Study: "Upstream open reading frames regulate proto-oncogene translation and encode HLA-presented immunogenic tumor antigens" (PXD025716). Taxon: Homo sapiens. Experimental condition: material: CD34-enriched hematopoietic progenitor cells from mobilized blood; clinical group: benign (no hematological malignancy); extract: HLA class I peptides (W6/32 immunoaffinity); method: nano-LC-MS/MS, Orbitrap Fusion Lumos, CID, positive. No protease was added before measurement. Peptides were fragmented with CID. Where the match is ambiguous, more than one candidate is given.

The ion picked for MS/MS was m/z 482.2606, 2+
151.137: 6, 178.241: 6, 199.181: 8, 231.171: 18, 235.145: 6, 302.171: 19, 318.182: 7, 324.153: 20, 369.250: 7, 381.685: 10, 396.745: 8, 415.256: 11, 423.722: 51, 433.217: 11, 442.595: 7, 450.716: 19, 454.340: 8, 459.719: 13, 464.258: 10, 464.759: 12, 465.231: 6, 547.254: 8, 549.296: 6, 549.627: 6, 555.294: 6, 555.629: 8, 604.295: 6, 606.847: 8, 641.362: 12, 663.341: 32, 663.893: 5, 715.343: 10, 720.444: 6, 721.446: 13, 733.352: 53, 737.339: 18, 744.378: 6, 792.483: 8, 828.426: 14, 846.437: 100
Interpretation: FIDGGGSVLV
Reliability: probable, 90%
Also possible: none in contention
Elemental formula: C44H70N10O14
Calculated monoisotopic mass: 962.5073 Da
Precursor mass error: -0.7 ppm
Intensity explained: 35%
Cleavages seen: 3 of 9
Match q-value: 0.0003
Protein's organism: Homo sapiens
Observed mass: 962.507 Da
Assignments: y_2 = 231.171 | b_6 = 547.254 | b_8 = 733.352 | b_9 = 846.437 | b_8-H2O = 715.343 | b_9-H2O = 828.426